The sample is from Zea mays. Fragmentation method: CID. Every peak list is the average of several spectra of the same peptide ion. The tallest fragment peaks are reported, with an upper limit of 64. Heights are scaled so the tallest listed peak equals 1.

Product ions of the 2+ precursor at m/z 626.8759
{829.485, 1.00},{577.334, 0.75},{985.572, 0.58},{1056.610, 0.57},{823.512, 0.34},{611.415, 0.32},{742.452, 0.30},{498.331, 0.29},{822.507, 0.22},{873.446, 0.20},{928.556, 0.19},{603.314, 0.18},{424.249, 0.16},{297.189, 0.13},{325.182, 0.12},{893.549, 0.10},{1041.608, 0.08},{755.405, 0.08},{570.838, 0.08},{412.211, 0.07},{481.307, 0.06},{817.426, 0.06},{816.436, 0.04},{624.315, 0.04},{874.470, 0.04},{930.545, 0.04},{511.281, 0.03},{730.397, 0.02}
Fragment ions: 498.331 [y4] | 611.415 [y5 +L] | 742.452 [y6 +M] | 829.485 [y7 +S] | 928.556 [y8 +V] | 985.572 [y9 +G] | 1056.610 [y10 +A] | 577.334 [y11^2 +P] | 325.182 [b4] | 424.249 [b5 +V] | 511.281 [b6 +S] | 755.405 [b8 +ML] | 481.307 [y4-NH3] | 624.315 [b7-H2O] | 297.189 [a4] | 412.211 [int. PAGVS]
Putative peptide: VPAGVSMLPLLR
Match confidence: secure, 99%
Modifications: none; Elemental formula: C57H101N15O14S; Calculated monoisotopic mass: 1251.7373 Da; Share of listed intensity explained: 77%; Backbone bonds with an ion: 8 of 11